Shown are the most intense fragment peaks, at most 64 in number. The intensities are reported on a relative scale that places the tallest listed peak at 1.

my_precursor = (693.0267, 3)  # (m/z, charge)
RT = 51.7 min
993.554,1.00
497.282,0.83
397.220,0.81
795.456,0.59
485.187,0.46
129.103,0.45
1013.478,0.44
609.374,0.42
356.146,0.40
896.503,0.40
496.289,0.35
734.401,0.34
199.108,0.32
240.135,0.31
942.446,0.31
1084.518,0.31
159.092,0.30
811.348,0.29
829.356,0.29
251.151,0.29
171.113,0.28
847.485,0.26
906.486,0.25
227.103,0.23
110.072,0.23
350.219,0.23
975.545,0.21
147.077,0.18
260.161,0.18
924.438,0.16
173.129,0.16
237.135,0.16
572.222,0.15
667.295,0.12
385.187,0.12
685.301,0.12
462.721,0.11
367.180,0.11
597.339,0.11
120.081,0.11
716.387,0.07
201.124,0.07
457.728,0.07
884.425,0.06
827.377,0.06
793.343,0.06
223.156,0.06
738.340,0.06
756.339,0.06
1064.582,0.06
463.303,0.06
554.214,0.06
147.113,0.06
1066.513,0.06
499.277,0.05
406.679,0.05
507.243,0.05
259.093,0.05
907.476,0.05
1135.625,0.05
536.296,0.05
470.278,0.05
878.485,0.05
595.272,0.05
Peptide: EKPEEESLAAPTWLVHLQ [secure]
Modified residues: none
Chemical formula: C94H145N23O30
From protein: Protein transport protein Sec16A (SEC16A, O15027)
Protein positions: 1864-1881
Organism: Homo sapiens
Neutral mass: 2076.058 Da
Order not shown by the fragments: E1-S7
What each peak is: 993.55 = y8, 497.28 = y8²⁺, 397.22 = y3, 795.46 = y6, 485.19 = int(PEEE), 1013.48 = b9, 609.37 = y5, 356.15 = int(PEE), 896.50 = y7, 496.29 = y4, 734.40 = int(PTWLVH), 199.11 = int(PT), 240.14 = b2-H2O, 942.45 = b8, 1084.52 = b10, 159.09 = immonium W, 811.35 = b7-H2O, 829.36 = b7, 251.15 = int(HL), 171.11 = int(PT-CO), 227.10 = int(PE), 110.07 = immonium H, 350.22 = int(LVH), 975.55 = y8-H2O, 147.08 = y1, 260.16 = y2, 924.44 = b8-H2O, 173.13 = int(SL-CO), 237.14 = int(VH), 572.22 = int(PEEES), 385.19 = int(PTW), 685.30 = int(PEEESL), 462.72 = b8-H2O²⁺, 367.18 = int(PTW-H2O), 597.34 = int(PTWLV), 201.12 = int(SL), 223.16 = int(HL-CO), 1064.58 = y9, 463.30 = int(LVHL), 1066.51 = b10-H2O, 507.24 = b9²⁺, 259.09 = int(EE), 1135.63 = y10, 536.30 = int(WLVH), 878.49 = y7-H2O, 595.27 = b5-H2O

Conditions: The material is from Homo sapiens. MS/MS fragmentation: HCD.